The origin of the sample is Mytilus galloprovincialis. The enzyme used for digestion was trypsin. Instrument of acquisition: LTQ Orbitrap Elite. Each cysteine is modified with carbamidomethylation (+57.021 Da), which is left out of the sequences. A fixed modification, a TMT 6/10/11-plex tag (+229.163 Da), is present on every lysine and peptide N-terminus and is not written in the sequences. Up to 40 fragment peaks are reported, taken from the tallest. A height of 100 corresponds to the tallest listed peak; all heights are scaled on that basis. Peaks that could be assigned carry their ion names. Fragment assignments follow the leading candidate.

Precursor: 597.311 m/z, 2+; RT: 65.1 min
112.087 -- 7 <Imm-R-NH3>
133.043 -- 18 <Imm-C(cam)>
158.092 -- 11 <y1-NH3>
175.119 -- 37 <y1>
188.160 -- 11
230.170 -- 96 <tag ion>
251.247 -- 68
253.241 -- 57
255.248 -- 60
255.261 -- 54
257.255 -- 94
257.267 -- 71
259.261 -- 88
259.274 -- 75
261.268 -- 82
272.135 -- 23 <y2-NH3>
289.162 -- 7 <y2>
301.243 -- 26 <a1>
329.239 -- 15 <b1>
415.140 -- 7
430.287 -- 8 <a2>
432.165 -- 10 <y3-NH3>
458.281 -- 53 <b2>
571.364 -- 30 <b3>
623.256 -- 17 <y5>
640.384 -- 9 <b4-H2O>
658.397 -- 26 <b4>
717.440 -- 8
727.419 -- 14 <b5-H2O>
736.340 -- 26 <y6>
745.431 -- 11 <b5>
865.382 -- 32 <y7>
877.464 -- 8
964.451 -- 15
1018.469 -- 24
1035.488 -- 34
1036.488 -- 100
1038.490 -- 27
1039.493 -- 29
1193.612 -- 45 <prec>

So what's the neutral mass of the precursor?
1192.607 Da; that is (m/z − 1.00728) times 2.

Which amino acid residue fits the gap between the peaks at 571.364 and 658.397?
Spacing 87.033 -> serine (S), residue mass 87.032.

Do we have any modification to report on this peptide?
No modification to report.

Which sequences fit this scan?
VEISSCNR
Estimated confidence: confident

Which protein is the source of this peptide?
Uncharacterized protein (MGAL_10B076943, A0A8B6DNQ8), residues 562 to 569.

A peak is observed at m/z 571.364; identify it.
It is b3 at m/z 571.364: the first 3 residues (VEI), charge 1+.